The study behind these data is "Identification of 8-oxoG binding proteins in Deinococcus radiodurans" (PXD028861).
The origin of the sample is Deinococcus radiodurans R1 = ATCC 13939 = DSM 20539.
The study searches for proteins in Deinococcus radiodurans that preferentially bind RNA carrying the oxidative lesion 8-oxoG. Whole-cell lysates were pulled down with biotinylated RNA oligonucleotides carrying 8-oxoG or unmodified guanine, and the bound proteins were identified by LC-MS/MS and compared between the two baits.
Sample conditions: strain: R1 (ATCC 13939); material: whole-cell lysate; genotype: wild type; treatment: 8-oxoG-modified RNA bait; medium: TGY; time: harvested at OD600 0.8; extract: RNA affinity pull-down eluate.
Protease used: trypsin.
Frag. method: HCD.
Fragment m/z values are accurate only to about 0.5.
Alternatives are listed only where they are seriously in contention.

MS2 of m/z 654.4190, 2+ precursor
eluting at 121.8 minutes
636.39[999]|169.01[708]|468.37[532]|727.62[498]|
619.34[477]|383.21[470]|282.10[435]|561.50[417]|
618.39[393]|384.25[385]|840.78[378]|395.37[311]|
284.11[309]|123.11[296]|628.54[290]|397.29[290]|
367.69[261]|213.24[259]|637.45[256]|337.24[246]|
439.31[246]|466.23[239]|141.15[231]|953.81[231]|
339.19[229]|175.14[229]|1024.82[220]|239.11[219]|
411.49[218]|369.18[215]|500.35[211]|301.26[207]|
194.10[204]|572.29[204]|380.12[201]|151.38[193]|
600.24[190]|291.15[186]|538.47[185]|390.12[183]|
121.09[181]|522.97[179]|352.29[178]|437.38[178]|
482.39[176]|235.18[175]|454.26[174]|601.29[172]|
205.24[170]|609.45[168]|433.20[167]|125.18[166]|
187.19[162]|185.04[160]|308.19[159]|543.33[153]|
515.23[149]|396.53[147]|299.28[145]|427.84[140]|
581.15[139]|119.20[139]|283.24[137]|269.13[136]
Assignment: ADPALLVLALIAK 0.99
PTMs: none
Explained intensity: 23%
Cleavages seen: 7 of 12
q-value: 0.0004
Protein: RNA-binding protein RO60 (rsr, Q9RUW8)
Protein positions: 96-108
Taxon: Deinococcus radiodurans
Measured neutral mass: 1306.823 Da
Stretches of unproven order: L8-K13
Assignments: 187.19 [b(2)], 284.11 [b(3)], 337.24 [b(4)-H2O], 468.37 [b(5)], 561.50 [y(11)++], 619.34 [y(12)++], 628.54 [y(6)], 727.62 [y(7)], 840.78 [y(8)], 953.81 [y(9)], 1024.82 [y(10)]